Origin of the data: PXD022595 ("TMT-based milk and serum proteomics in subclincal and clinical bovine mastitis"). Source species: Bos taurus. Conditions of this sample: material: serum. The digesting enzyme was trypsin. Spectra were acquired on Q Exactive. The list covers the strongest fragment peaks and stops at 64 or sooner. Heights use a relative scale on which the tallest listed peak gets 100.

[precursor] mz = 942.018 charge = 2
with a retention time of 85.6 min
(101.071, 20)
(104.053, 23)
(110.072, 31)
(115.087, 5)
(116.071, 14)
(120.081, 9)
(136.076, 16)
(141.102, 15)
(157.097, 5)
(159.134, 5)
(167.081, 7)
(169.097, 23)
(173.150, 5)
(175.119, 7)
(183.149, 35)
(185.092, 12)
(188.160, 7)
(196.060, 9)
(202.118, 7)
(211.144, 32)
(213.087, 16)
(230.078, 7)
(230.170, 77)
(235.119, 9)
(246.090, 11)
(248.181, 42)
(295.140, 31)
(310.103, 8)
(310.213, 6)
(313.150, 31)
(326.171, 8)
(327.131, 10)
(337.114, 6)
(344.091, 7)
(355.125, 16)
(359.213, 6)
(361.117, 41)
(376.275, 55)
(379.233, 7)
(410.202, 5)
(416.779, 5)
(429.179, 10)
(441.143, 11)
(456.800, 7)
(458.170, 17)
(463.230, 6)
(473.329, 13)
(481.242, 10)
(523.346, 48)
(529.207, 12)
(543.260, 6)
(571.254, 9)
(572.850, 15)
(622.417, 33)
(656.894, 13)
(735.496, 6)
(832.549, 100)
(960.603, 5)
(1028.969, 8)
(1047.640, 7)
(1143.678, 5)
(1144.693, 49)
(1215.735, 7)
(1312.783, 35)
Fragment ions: {"376.275": "y1", "523.346": "y2", "622.417": "y3", "735.496": "y4", "832.549": "y5", "960.603": "y6", "1047.640": "y7", "1144.693": "y8", "572.850": "y8^2", "1215.735": "y9", "1312.783": "y10", "656.894": "y10^2", "246.090": "b2", "361.117": "b3", "458.170": "b4", "571.254": "b5", "344.091": "b3-NH3", "441.143": "b4-NH3", "543.260": "a5", "141.102": "internal-PA-CO", "157.097": "internal-PS-CO", "167.081": "internal-PS-H2O", "169.097": "internal-PA", "183.149": "internal-PL-CO", "185.092": "internal-PS", "211.144": "internal-PL", "213.087": "internal-DP", "230.078": "internal-ND", "295.140": "internal-PSQ-H2O", "310.213": "internal-PIV", "313.150": "internal-PSQ", "326.171": "internal-DPL", "327.131": "internal-NDP", "379.233": "internal-PLPA", "410.202": "internal-PSQP", "481.242": "internal-PAPSQ", "101.071": "immonium Q", "104.053": "immonium M", "120.081": "immonium F", "230.170": "whole tag"}
First choice: MNDPLPAPSQPIVFK(+229.16), 0.99
Modifications: a TMT 6/10/11-plex tag on K15
Chemical formula: C84[13C]4H140N19[15N]O23S
Monoisotopic mass: 1882.0225 Da
Matched intensity: 77%
Cleavages seen: 13 of 14
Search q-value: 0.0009
Stretches of unproven order: M1-N2